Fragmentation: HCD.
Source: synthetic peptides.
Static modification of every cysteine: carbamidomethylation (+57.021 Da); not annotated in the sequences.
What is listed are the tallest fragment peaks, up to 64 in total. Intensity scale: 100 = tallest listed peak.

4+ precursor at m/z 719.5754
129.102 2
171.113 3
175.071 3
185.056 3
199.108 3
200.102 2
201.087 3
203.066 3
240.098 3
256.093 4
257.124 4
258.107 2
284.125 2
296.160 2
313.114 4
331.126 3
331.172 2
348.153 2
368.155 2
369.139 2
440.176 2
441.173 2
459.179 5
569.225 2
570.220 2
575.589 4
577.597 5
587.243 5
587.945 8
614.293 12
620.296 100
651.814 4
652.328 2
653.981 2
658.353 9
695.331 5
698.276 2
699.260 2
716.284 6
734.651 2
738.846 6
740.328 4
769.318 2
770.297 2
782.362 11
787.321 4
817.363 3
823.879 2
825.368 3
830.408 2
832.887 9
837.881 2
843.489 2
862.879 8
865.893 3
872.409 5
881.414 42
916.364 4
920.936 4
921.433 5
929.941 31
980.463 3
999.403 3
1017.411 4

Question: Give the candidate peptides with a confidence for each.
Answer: DSQQQEAETPPTSSSGCGGGAGKPREEK (almost certain, 99%)

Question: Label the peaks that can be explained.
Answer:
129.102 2 y1-H2O
171.113 3 int TP-CO
175.071 3 a2
185.056 3 b2-H2O
199.108 3 int TP
200.102 2 ?
201.087 3 int EA
203.066 3 b2
240.098 3 int QE-H2O
256.093 4 ?
257.124 4 int QQ
258.107 2 int QE
284.125 2 ?
296.160 2 int TPP
313.114 4 b3-H2O
331.126 3 b3
331.172 2 ?
348.153 2 ?
368.155 2 ?
369.139 2 ?
440.176 2 ?
441.173 2 b4-H2O
459.179 5 b4
569.225 2 ?
570.220 2 b5-NH3
575.589 4 ?
577.597 5 ?
587.243 5 b5
587.945 8 y18^3+
614.293 12 y12-H2O^2+
620.296 100 y19^3+
651.814 4 y13^2+
652.328 2 ?
653.981 2 y20^3+
658.353 9 y5
695.331 5 y14^2+
698.276 2 b6-H2O
699.260 2 b6-NH3
716.284 6 b6
734.651 2 ?
738.846 6 y15^2+
740.328 4 ?
769.318 2 b7-H2O
770.297 2 b7-NH3
782.362 11 y16^2+
787.321 4 b7
817.363 3 ?
823.879 2 y17-H2O^2+
825.368 3 ?
830.408 2 ?
832.887 9 y17^2+
837.881 2 ?
843.489 2 ?
862.879 8 ?
865.893 3 ?
872.409 5 y18-H2O^2+
881.414 42 y18^2+
916.364 4 b8
920.936 4 y19-H2O^2+
921.433 5 y19-NH3^2+
929.941 31 y19^2+
980.463 3 y20^2+
999.403 3 b9-H2O
1017.411 4 b9

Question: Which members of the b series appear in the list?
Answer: b2, b3, b4, b5, b6, b7, b8 and b9.

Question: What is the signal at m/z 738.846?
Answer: m/z 738.846 corresponds to y15^2+, i.e. the last 15 residues (SSGCGGGAGKPREEK), charge 2+.

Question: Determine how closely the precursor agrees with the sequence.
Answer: Calculation gives m/z 719.5744, hence an error of +1.4 ppm.

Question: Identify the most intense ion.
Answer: That peak, m/z 620.296, is y19^3+: the last 19 residues (PPTSSSGCGGGAGKPREEK), charge 3+.